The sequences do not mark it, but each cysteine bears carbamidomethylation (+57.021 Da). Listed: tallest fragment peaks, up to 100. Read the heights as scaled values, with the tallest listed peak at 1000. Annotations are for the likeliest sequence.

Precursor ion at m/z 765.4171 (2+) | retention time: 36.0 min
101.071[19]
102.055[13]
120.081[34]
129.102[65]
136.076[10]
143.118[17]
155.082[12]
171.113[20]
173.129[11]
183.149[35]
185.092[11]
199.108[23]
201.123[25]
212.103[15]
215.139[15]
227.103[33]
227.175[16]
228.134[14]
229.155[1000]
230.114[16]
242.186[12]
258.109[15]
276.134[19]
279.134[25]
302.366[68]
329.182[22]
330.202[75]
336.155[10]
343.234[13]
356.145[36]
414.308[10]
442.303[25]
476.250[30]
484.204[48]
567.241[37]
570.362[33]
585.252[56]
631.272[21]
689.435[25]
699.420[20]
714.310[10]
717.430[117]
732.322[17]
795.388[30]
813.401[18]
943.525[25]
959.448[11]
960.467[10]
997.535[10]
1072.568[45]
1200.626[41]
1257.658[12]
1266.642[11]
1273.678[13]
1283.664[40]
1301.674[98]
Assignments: 101.071 immonium Q; 102.055 immonium E; 120.081 immonium F; 171.113 int(TP-CO); 173.129 int(TV-CO); 199.108 int(TP); 201.123 int(TV); 212.103 int(QT-H2O); 215.139 int(IT); 227.103 int(PE); 228.134 int(VQ); 229.155 y2+; 230.114 int(QT); 242.186 b2+; 258.109 int(EQ); 276.134 int(QF); 329.182 int(TVQ); 330.202 y3+; 343.234 b3+; 356.145 int(PEE); 414.308 a4+; 442.303 b4+; 476.250 int(TVQF); 484.204 int(PEEQ); 570.362 b5+; 585.252 int(PEEQT); 689.435 a6+; 699.420 b6-H2O+; 717.430 b6+; 795.388 y7-H2O+; 813.401 y7+; 943.525 b8+; 960.467 y8+; 1072.568 b9+; 1200.626 b10+; 1273.678 a11+; 1283.664 b11-H2O+; 1301.674 b11+
Proposed sequence: KITVQFPEEQTPL, probability 99%
Monoisotopic mass: 1528.8137 Da; Precursor mass error: +3.9 ppm; Bond coverage: 9 of 12; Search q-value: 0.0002; Protein match: NADH-quinone oxidoreductase subunit I (nuoI, Q5ZRU6); Measured neutral mass: 1528.820 Da

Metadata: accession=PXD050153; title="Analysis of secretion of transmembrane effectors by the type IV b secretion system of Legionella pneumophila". The material is from Legionella pneumophila. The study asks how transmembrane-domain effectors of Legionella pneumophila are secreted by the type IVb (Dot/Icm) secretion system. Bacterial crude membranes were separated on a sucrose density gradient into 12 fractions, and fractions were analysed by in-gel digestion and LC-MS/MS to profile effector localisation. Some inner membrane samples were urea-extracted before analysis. The digesting enzyme was trypsin. How were the spectra acquired? On Q Exactive, using HCD.